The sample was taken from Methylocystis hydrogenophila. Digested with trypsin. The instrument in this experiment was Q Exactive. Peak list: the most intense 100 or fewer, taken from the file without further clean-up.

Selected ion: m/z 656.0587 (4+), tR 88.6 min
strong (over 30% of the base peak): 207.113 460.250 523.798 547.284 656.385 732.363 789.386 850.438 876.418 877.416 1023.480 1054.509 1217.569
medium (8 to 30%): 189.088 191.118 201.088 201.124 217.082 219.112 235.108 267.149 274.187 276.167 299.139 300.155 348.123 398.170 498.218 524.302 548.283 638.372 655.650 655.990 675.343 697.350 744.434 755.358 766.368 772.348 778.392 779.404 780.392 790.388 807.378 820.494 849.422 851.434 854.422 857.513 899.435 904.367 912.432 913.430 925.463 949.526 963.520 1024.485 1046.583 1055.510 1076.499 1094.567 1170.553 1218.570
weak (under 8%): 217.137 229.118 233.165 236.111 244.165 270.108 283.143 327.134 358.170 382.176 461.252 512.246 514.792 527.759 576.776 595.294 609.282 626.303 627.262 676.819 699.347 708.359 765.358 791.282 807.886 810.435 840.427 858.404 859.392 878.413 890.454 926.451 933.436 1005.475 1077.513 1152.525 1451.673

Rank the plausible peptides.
{"AEVKPGDLDEYYAFFSGGQSGEVR": "very strong"}

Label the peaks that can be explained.
876.418 → y9+
789.386 → y8+
547.284 → y5+
1023.480 → y10+
207.113 → int. YA-CO
460.250 → y4+
1054.509 → b10+
877.416 → y9+ 13C
1217.569 → b11+
732.363 → y7+
235.108 → int. YA
201.088 → b2+
1055.510 → b10+ 13C
274.187 → y2+
790.388 → y8+ 13C
925.463 → b9+
675.343 → y6+
548.283 → y5+ 13C
697.350 → b7+
1170.553 → y11+
1024.485 → y10+ 13C
219.112 → int. AF
1218.570 → b11+ 13C
300.155 → b3+
299.139 → int. YY-CO
398.170 → int. YYA
201.124 → int. EV-CO
498.218 → int. PGDLD
191.118 → int. AF-CO
609.282 → b11++
858.404 → y9-H2O+
627.262 → int. PGDLDE
229.118 → int. EV
878.413 → y9+ 13C2
1451.673 → b13+
859.392 → y9-NH3+
382.176 → int. YAF
527.759 → b10++
1005.475 → y10-H2O+
358.170 → y7-NH3++
576.776 → y11-H2O++
270.108 → int. PGD
512.246 → y10++
461.252 → y4+ 13C
236.111 → int. YA 13C
327.134 → int. YY
810.435 → b8+

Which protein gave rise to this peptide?
Nitrous-oxide reductase (nosZ, A0A9W6GZE9, Methylocystis echinoides), residues 56 to 79.

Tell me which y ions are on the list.
y2, y4, y5, y6, y7, y8, y9, y10 and y11.

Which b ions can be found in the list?
b2, b3, b7, b8, b9, b10, b11 and b13.

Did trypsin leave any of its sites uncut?
No missed sites.